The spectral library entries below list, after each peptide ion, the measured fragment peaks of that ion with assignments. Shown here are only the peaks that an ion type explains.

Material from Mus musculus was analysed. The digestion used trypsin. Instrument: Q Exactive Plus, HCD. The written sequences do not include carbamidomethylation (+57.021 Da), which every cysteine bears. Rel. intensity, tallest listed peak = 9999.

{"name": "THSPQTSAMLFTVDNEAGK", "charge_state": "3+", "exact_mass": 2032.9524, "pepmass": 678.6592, "mz": [147.112, 204.134, 239.113, 244.092, 275.170, 326.144, 396.684, 405.689, 518.256, 633.281, 721.322, 732.351, 792.362, 810.372, 833.398, 923.403, 941.412, 962.454, 980.466, 1026.504, 1054.497, 1093.552], "intensity": [2087, 2038, 2496, 1689, 2773, 1797, 3366, 1258, 3725, 6918, 1410, 6713, 4506, 7812, 9999, 2164, 8754, 1891, 8749, 2949, 3549, 1848], "label": ["y1", "y2", "b2", "int(NE)", "y3", "b3", "b8-H2O 2+", "b8 2+", "y5", "y6", "b7-H2O", "y7", "b8-H2O", "b8", "y8", "b9-H2O", "b9", "y9-H2O", "y9", "a10", "b10", "y10"]}
Match confidence: almost certain, 99%